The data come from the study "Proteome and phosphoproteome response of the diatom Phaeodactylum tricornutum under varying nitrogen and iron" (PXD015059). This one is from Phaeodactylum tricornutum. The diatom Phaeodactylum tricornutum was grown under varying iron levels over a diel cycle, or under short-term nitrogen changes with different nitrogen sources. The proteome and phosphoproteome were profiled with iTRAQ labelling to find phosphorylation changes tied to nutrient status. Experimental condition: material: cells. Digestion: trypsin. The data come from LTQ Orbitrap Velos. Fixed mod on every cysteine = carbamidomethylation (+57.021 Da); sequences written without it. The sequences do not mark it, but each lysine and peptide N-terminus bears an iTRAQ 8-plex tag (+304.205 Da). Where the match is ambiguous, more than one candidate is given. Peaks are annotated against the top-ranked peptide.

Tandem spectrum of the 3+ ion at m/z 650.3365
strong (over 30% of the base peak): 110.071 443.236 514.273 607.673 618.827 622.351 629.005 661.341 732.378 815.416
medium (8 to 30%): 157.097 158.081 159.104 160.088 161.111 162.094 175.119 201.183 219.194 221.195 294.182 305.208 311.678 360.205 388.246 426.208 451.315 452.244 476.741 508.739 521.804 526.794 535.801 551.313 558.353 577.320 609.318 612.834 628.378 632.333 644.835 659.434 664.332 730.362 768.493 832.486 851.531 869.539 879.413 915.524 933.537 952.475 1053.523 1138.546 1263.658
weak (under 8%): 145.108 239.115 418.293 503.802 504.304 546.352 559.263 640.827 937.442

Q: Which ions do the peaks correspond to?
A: Imm-H (110.071), y1 (175.119), TH internal (239.115), y4-NH3 (426.208), y4 (443.236), b1 (452.244), y9-CH4SO++ (476.741), y9++ (508.739), y5 (514.273), b7-H2O++ (526.794), b7++ (535.801), b2 (551.313), b3-CH4SO (558.353), y10++ (559.263), b8++ (609.318), b3 (622.351), p-CH4SO+++ (629.005), y12-CH4SO++ (632.333), b9++ (644.835), y6 (661.341), y12++ (664.332), y7 (732.378), b5-CH4SO (768.493), y8-CH4SO (815.416), b5 (832.486), b6-CH4SO (869.539), y8 (879.413), b6-H2O (915.524), b6 (933.537), y9-CH4SO (952.475), y10-CH4SO (1053.523), y12-CH4SO (1263.658)

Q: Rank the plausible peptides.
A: M(ox)VAPLTHM(ox)AFAPNGR
Confidence: confident, 99%

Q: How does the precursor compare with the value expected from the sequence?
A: Referenced to the computed m/z of 650.3395, the error is -4.6 ppm.

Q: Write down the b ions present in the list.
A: b1, b2, b3, b5, b6, b7, b8 and b9.